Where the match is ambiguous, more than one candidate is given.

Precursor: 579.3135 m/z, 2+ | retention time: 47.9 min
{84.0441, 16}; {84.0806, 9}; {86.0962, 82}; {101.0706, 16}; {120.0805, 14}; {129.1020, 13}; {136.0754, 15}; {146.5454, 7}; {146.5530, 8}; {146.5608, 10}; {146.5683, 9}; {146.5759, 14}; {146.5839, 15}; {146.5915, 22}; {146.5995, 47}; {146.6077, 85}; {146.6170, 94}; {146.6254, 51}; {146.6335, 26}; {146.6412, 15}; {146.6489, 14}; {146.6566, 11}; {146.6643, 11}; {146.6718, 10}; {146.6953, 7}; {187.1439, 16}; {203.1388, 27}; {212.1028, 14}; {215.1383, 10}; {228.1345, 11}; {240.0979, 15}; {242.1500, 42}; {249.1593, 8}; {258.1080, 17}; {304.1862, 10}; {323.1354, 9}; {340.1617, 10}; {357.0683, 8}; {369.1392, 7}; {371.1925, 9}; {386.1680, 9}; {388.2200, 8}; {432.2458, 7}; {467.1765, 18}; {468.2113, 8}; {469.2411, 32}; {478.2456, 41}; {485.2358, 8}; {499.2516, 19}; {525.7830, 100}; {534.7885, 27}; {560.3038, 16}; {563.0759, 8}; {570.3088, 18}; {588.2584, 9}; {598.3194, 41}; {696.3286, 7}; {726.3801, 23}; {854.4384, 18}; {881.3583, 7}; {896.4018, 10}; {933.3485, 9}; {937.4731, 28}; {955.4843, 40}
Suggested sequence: IQEQVQQTLA 99%
Chemical formula: C49H84N14O18; Precursor error: +3.1 ppm; From protein: Plakophilin-2 (PKP2, Q99959); Location: 56-65
Assigned peaks:
y2: 203.14
y3: 304.19
y4: 432.25
y5: 560.30
b2: 242.15
b3: 371.19
b4: 499.25
b5: 598.32
b6: 726.38
b7: 854.44
b8: 955.48
b8-H2O: 937.47
parent-H2O^2: 570.31
int. QEQ: 386.17
int. QEQV: 485.24
imm E-H2O: 84.04
imm L/I: 86.10
imm Q: 101.07

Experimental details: Organism: Homo sapiens. Sample conditions: run type: fraction series; strain: SK-N-MC expressing HLA-A*02:01; material: cells; health: Ewing sarcoma; treatment: interferon gamma; dose: 100 IU/mL; time: 24 h; extract: HLA class I peptides (bb7.2 immunoprecipitation); fraction: 2. The peptides were not produced by a protease digestion step. Mass spectrometer: Orbitrap Fusion. Fragmentation method: HCD.